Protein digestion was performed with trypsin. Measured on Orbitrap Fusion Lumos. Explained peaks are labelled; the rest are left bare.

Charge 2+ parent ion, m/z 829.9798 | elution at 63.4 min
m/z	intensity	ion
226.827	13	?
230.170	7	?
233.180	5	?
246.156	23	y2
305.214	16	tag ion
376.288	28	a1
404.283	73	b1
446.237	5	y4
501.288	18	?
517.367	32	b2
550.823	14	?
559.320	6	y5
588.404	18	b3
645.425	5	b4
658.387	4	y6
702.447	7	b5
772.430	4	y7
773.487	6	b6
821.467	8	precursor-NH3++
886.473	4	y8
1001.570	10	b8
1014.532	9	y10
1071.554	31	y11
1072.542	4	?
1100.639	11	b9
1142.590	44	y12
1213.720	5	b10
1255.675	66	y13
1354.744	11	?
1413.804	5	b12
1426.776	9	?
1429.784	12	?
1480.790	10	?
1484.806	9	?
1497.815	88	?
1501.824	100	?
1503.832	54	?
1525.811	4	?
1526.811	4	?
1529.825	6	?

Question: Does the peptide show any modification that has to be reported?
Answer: Yes, modified as follows: a TMTpro tag on the N-terminus.

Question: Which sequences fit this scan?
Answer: [+304.2071]-VIAGGANNVLAEAR
ID confidence: firm, 99%

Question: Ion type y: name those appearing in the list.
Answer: y2, y4, y5, y6, y7, y8, y10, y11, y12 and y13.

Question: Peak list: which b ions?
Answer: b1, b2, b3, b4, b5, b6, b8, b9, b10 and b12.

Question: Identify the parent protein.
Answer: Leucine dehydrogenase (Bd2028, Q6MLI1), residues 261 to 274.

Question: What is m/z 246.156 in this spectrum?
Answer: Ion: y2. m/z: 246.156. Corresponds to the last 2 residues (AR), charge 1+.